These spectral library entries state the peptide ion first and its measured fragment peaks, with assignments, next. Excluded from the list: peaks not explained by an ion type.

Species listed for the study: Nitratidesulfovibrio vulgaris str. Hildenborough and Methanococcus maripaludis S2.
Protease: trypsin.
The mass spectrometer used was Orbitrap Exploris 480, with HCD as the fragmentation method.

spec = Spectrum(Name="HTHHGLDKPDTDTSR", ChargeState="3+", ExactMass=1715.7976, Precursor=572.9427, x=[110.071, 112.088, 129.114, 175.120, 231.099, 239.114, 363.201, 396.181, 561.266, 566.946, 567.275, 579.280, 671.335, 694.302, 739.863, 790.384, 791.358], intensity=[66, 18, 18, 100, 37, 22, 18, 26, 17, 42, 52, 18, 21, 17, 21, 23, 89], ion=["imm H", "imm R-NH3", "imm R", "y(1)", "y(4)-NH3++", "b(2)", "y(3)", "y(7)++", "y(5)-H2O", "precursor-H2O+++", "precursor-NH3+++", "y(5)", "y(12)++", "y(6)", "y(13)++", "y(14)++", "y(7)"])
Confidence: 0.99